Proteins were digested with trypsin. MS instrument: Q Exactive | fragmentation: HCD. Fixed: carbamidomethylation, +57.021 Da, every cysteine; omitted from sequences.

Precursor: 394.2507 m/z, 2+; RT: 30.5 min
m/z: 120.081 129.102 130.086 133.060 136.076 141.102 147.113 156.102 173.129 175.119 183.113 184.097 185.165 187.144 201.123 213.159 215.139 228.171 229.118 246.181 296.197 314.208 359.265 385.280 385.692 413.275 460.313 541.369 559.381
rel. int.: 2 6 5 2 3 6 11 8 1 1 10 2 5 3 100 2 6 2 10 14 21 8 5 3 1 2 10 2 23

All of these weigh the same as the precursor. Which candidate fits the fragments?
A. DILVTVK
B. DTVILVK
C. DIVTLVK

C

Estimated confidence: secure
Ions assigned:
129.10: y1-H2O
130.09: y1-NH3
147.11: y1
185.17: int. IV-CO
187.14: int. TL-CO
201.12: a2
213.16: int. IV
215.14: int. TL
228.17: y2-H2O
229.12: b2
246.18: y2
296.20: int. IVT-H2O
314.21: int. IVT
359.27: y3
413.28: int. VTLV
460.31: y4
541.37: y5-H2O
559.38: y5